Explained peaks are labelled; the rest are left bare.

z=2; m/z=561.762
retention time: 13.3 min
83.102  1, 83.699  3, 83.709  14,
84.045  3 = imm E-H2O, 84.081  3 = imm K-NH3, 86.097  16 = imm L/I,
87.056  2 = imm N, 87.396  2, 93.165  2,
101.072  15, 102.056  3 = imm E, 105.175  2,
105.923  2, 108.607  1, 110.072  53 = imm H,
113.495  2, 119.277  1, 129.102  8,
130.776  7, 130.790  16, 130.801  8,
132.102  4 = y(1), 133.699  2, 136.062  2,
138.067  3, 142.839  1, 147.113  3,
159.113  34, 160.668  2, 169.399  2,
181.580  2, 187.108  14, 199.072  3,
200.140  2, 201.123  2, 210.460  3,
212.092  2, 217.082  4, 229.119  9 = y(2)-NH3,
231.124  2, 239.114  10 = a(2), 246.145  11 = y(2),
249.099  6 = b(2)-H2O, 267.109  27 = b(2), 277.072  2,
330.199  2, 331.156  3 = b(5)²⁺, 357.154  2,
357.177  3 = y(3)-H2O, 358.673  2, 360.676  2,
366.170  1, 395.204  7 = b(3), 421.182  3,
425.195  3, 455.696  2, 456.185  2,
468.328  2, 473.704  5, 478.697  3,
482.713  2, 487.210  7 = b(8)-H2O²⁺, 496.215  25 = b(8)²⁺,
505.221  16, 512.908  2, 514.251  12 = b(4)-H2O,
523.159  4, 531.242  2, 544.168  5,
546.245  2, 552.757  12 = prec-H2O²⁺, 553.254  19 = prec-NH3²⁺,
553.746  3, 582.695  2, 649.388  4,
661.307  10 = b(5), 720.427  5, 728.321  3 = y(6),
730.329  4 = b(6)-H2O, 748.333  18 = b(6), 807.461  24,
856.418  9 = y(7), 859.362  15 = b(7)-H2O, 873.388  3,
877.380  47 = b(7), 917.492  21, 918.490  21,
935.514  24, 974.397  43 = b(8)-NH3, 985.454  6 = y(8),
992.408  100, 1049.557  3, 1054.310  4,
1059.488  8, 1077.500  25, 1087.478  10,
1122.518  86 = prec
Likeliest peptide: HEKHESENL (0.99)
PTMs: none
Calculated monoisotopic mass: 1121.5102 Da
Share of listed intensity explained: 50%
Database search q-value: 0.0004
From protein: Collagen alpha-2(VI) chain (COL6A2, P12110)
Protein's organism: Homo sapiens
Neutral mass: 1121.509 Da
Order taken from the database: H4-E5
Probable second peptide in the scan: SVQSASSTVKK/2 at m/z 561.31, with y(1) 147.11, b(2) 187.11, y(6) 649.39, y(7) 720.43, y(8) 807.46, y(9) 935.51

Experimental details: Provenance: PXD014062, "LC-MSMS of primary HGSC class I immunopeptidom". The sample originates from Homo sapiens. Recorded for this sample: material: ovarian tumor tissue; clinical group: high-grade serous ovarian carcinoma; extract: MHC class I immunoprecipitated peptides (W6/32). There was no protease digestion in this experiment. The instrument used was Q Exactive HF.